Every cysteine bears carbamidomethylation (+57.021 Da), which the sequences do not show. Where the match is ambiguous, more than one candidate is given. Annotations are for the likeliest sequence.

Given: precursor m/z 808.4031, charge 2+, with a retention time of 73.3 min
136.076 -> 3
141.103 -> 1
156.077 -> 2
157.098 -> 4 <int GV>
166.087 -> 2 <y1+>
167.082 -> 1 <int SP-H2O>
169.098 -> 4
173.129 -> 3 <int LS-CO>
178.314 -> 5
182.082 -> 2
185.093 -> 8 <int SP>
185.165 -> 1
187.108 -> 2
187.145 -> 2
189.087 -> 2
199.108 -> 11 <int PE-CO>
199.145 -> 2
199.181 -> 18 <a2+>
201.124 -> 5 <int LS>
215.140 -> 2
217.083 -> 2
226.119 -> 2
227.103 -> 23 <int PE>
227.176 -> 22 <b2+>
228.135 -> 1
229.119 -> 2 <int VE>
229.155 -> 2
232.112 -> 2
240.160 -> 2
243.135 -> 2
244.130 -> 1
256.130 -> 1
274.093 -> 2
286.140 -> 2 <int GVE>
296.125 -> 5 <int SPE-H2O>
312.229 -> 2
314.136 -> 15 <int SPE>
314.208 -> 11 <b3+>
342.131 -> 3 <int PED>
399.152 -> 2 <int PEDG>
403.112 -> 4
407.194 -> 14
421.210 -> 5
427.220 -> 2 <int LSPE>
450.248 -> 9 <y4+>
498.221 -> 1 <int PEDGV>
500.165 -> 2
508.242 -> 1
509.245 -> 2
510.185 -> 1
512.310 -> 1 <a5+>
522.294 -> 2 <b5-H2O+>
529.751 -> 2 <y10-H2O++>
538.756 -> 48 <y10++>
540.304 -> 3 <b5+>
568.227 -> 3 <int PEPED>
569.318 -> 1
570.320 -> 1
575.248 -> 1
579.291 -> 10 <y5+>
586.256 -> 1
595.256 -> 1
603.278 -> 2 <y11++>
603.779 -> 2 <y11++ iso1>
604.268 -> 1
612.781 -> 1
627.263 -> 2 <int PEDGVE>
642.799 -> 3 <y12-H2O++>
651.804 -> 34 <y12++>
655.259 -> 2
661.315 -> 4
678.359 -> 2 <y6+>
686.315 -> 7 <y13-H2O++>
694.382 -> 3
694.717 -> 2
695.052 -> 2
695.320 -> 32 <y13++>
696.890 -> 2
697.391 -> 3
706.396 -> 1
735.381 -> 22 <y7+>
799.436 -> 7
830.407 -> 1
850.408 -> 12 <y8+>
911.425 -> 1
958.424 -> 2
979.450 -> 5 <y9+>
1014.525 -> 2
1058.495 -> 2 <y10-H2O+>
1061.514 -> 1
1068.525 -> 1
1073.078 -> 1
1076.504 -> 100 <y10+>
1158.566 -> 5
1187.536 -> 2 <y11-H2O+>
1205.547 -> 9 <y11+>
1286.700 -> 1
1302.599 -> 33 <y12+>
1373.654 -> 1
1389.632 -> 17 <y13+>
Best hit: LLSPEPEDGVEGRAF
Confidence: very strong
Modifications: none
Precursor neutral mass: 1614.792 Da
Residues the ladder does not order: G12-A14

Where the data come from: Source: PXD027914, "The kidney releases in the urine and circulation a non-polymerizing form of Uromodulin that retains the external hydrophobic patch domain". The sample was prepared from Homo sapiens. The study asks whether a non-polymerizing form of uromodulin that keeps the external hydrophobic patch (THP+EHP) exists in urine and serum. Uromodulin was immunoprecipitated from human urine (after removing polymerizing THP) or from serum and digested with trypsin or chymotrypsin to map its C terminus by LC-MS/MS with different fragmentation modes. Sample details: method: Orbitrap Fusion Lumos, chymotrypsin digest, EThcD. Digestion enzyme: chymotrypsin. Precursor fragmentation: HCD.